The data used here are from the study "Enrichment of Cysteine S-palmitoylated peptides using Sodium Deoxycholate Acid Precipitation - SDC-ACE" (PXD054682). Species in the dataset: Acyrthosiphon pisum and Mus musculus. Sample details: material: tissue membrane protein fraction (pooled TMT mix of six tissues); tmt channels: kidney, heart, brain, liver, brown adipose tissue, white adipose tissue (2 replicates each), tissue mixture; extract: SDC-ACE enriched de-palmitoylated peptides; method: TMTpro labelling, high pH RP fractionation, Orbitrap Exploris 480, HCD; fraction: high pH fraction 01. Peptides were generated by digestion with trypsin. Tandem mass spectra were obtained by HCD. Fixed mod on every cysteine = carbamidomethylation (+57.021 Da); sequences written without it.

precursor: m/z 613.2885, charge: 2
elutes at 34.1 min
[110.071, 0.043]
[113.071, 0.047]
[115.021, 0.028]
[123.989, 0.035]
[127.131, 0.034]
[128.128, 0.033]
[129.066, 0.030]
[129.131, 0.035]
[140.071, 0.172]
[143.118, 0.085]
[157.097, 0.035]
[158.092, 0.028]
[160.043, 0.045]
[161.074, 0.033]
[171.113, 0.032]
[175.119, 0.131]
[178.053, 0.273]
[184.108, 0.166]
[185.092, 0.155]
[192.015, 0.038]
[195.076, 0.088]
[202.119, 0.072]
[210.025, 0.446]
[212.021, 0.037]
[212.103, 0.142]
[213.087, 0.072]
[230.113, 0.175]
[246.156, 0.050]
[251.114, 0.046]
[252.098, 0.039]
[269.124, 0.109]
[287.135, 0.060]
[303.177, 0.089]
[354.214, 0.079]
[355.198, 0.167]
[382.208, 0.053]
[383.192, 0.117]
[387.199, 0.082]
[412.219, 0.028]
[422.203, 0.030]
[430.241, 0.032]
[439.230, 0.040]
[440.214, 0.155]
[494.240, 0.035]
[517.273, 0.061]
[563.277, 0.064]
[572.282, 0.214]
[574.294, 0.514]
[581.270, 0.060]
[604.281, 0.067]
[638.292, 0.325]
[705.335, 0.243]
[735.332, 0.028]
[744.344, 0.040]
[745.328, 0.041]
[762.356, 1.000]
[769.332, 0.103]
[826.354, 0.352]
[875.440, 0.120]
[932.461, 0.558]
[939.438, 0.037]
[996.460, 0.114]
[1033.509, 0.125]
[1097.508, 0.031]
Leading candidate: QTGLGMGSTM[+15.9949]AR, very strong
Elemental formula: C47H84N16O18S2; Monoisotopic mass: 1224.5591 Da; Error: +2.7 ppm; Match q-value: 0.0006; Protein match: Solute carrier family 22 member 6 (Slc22a6, Q8VC69)
Peak assignments:
[110.071, 0.043] ?
[113.071, 0.047] ?
[115.021, 0.028] ?
[123.989, 0.035] ?
[127.131, 0.034] ?
[128.128, 0.033] ?
[129.066, 0.030] ?
[129.131, 0.035] ?
[140.071, 0.172] ?
[143.118, 0.085] ?
[157.097, 0.035] ?
[158.092, 0.028] y1-NH3
[160.043, 0.045] ?
[161.074, 0.033] ?
[171.113, 0.032] ?
[175.119, 0.131] y1
[178.053, 0.273] ?
[184.108, 0.166] ?
[185.092, 0.155] ?
[192.015, 0.038] ?
[195.076, 0.088] ?
[202.119, 0.072] a2
[210.025, 0.446] ?
[212.021, 0.037] ?
[212.103, 0.142] b2-H2O
[213.087, 0.072] b2-NH3
[230.113, 0.175] b2
[246.156, 0.050] y2
[251.114, 0.046] ?
[252.098, 0.039] ?
[269.124, 0.109] b3-H2O
[287.135, 0.060] b3
[303.177, 0.089] ?
[354.214, 0.079] ?
[355.198, 0.167] ?
[382.208, 0.053] b4-H2O
[383.192, 0.117] b4-NH3
[387.199, 0.082] ?
[412.219, 0.028] ?
[422.203, 0.030] ?
[430.241, 0.032] y4-CH4SO
[439.230, 0.040] b5-H2O
[440.214, 0.155] b5-NH3
[494.240, 0.035] y4
[517.273, 0.061] y5-CH4SO
[563.277, 0.064] ?
[572.282, 0.214] ?
[574.294, 0.514] y6-CH4SO
[581.270, 0.060] y5
[604.281, 0.067] precursor-H2O^2
[638.292, 0.325] y6
[705.335, 0.243] y7-CH4SO
[735.332, 0.028] ?
[744.344, 0.040] ?
[745.328, 0.041] ?
[762.356, 1.000] y8-CH4SO
[769.332, 0.103] y7
[826.354, 0.352] y8
[875.440, 0.120] y9-CH4SO
[932.461, 0.558] y10-CH4SO
[939.438, 0.037] y9
[996.460, 0.114] y10
[1033.509, 0.125] y11-CH4SO
[1097.508, 0.031] y11